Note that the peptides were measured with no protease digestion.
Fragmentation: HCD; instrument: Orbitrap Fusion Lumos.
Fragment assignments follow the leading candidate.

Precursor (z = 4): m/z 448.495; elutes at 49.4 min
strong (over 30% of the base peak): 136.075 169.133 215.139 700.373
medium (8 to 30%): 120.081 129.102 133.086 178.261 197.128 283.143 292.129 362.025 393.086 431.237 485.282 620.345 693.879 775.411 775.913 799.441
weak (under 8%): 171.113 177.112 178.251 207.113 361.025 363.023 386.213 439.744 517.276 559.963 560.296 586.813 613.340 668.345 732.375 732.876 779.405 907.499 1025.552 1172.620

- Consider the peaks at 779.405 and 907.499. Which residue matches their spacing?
  Difference 128.094, in line with lysine (K) (residue mass 128.095).

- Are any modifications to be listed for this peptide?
  No, nothing to report.

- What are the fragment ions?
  {"215.139": "y2", "779.405": "y7", "907.499": "y8", "620.345": "y11^2+", "693.879": "y12^2+", "775.411": "y13^2+", "517.276": "y13^3+", "559.963": "y15^3+", "171.113": "b2", "197.128": "y2-H2O", "292.129": "GAY internal", "120.081": "immonium F", "136.075": "immonium Y", "560.296": "y15^3+ isotope", "775.913": "y13^2+ isotope"}

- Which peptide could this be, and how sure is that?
  IGAYFGFKKNAIEHPV
How sure: 0.99
Not ruled out: none in contention

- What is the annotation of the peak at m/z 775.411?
  The peak at m/z 775.411 is the ion y13^2+, which here means the last 13 residues (YFGFKKNAIEHPV), charge 2+.

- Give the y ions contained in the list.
  y2, y7, y8, y11, y12, y13 and y15.

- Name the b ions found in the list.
  b2.

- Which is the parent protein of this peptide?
  Transmembrane 9 superfamily member 2 (TM9SF2, Q99805), residues 487 to 502.